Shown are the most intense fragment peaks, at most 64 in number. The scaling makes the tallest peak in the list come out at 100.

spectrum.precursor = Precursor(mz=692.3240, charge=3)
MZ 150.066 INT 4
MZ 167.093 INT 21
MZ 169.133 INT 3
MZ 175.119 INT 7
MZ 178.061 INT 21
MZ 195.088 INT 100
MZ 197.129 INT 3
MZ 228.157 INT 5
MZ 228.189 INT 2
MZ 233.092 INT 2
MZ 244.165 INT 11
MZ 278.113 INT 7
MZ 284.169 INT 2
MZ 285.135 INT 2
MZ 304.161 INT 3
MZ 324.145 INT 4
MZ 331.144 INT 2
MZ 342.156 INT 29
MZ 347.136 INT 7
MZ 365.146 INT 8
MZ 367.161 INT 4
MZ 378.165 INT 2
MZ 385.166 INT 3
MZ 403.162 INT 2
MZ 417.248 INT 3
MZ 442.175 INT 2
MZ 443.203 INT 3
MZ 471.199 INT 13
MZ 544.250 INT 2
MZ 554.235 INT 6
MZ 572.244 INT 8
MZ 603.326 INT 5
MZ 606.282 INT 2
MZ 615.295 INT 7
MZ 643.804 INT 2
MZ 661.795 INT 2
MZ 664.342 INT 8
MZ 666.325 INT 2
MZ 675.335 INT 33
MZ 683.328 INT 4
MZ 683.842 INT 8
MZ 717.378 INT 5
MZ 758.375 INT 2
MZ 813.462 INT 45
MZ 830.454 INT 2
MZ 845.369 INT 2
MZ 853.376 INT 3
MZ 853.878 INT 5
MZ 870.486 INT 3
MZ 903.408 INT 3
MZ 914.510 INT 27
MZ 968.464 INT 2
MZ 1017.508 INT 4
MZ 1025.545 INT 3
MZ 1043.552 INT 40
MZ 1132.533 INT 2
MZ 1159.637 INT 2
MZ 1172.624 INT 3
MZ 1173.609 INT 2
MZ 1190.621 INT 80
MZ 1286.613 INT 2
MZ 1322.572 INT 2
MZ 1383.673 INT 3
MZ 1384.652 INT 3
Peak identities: 284.169 is y2 +HK, 758.375 is y6, 1017.508 is y9 +GTT, 1132.533 is y10 +N[Deamidated], 615.295 is y11(2+) +P, 1286.613 is y12 +G, 643.804 is y12(2+), 1383.673 is y13 +P, 278.113 is b2 +YN, 365.146 is b3 +S, 606.282 is y11-H2O(2+), 683.328 is y13-H2O(2+), 347.136 is b3-H2O
Best match: YNSMPVPGPN[Deamidated]GTTLMETHK
How sure: 90%
Other contenders: none found
Chemical formula: C89H139N23O30S2
Precursor error: +0.1 ppm
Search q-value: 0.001
From protein: Copper transport protein (SLC31A1, F7DEZ0)
Position in protein: 103-121
Order not fixed by the main ion series: Y1-N2, M4-V6, G11-T13, L14-T17, H18-K19

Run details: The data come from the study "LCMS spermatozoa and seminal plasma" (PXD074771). Organism: Equus caballus. The peptides result from digestion with trypsin. Recorded with HCD fragmentation (instrument: Q Exactive HF).